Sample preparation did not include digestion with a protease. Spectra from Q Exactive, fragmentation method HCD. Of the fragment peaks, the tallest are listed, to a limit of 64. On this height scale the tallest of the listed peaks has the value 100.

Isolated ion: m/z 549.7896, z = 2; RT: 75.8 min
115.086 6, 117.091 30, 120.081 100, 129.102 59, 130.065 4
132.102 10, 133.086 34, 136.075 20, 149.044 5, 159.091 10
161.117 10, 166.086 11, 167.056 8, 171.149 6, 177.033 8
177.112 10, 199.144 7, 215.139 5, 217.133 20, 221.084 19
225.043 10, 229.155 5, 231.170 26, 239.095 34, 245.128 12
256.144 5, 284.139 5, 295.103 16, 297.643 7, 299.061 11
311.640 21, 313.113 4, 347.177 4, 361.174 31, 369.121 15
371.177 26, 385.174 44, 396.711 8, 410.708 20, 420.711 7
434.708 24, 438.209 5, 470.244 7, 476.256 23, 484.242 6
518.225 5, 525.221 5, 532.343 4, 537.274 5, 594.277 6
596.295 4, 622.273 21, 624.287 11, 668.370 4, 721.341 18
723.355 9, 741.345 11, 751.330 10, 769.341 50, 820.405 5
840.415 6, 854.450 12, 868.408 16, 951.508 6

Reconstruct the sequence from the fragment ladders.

Precursor neutral mass is 1097.565 Da (m/z 549.7896, charge state 2+).

y series, read from the C-terminus, starting from water plus a proton (19.018):
y1 132.102: +113.084 = L/I
y2 231.170: +99.068 = V
y 668.370: +437.200 = residues left unassigned
y 854.450: +186.080 = W
y 951.508: +97.058 = P
Between the last y ion and the whole peptide (MH+): 147.06 = F

The b series is read from the N-terminus and starts from a proton (1.007):
b2 245.128: +244.121 = maybe F + P, or L/I + M; order not shown
b 769.341: +524.213 = residues left unassigned
b 868.408: +99.067 = V
End of the b ladder to MH+ - H2O: 212.15 = maybe L/I + V; order not shown

Between the cleavages of b 769.341 and y 668.370, by the precursor mass: 338.13 = residues left unassigned

These steps get as far as FPW<gap 338.13>VVL, leaving the gaps open. Read L as L or I.

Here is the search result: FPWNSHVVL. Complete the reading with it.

The gap of 338.13 is NSH, calculated 338.134.
The peptide's calculated mass is 1097.566 Da.

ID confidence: 99%
What each peak is: 120.081: immonium F; 132.102: y1; 159.091: immonium W; 217.133: a2; 231.170: y2; 245.128: b2; 385.174: b6(2+); 434.708: b7(2+); 438.209: int NSHV; 476.256: y8(2+); 484.242: b8(2+); 525.221: int WNSH; 622.273: int PWNSH; 668.370: y6; 721.341: int PWNSHV; 741.345: a6; 751.330: b6-H2O; 769.341: b6; 840.415: a7; 854.450: y7; 868.408: b7; 951.508: y8